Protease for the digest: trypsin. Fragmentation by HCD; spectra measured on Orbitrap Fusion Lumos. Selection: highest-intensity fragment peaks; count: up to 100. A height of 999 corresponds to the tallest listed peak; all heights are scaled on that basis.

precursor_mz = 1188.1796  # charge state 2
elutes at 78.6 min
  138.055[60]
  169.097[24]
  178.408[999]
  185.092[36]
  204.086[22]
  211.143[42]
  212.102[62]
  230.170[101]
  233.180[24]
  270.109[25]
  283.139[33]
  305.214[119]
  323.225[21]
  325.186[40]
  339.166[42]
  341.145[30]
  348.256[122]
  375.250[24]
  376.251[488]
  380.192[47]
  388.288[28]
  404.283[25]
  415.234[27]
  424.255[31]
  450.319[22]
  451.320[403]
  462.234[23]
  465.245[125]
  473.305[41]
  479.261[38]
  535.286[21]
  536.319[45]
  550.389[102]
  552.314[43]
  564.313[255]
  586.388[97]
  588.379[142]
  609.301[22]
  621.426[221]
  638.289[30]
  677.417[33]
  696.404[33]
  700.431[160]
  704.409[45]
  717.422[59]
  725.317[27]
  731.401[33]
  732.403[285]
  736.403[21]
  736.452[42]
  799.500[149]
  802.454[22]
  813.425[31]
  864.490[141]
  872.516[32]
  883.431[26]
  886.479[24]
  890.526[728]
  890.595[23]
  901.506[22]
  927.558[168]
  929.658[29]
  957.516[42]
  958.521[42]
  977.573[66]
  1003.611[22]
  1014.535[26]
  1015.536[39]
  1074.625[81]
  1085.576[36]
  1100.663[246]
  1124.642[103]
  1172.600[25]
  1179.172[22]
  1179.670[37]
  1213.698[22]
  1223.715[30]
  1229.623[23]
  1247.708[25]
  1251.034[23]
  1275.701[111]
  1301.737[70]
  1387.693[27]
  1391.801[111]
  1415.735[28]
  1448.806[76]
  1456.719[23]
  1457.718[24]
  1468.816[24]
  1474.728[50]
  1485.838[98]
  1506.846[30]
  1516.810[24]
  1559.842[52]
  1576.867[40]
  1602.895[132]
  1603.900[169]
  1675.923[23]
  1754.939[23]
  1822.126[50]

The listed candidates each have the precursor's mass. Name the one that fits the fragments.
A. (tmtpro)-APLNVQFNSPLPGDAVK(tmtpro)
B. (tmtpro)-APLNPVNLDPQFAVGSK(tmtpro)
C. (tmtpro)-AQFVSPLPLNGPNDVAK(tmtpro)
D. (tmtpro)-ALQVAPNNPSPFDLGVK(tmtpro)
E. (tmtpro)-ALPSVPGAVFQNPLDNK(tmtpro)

A, (tmtpro)-APLNVQFNSPLPGDAVK(tmtpro).

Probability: 0.99
Annotation: 185.092 internal-SP | 211.143 internal-PL | 270.109 internal-PGD | 305.214 whole tag | 325.186 internal-PLN | 341.145 internal-PGDA | 348.256 a1 | 376.251 b1 | 424.255 internal-PLNV | 451.320 y1 | 473.305 b2 | 550.389 y2 | 552.314 internal-PLNVQ | 586.388 b3 | 621.426 y3 | 700.431 b4 | 736.452 y4 | 799.500 b5 | 872.516 y6-H2O | 886.479 y14-H2O 2+ | 890.526 y6 | 927.558 b6 | 1003.611 y7 | 1074.625 b7 | 1100.663 y8 | 1179.172 parent-H2O 2+ | 1179.670 parent-NH3 2+ | 1247.708 a9 | 1275.701 b9 | 1301.737 y10 | 1448.806 y11 | 1468.816 b11-NH3 | 1485.838 b11 | 1559.842 y12-NH3 | 1576.867 y12 | 1675.923 y13 | 1754.939 b14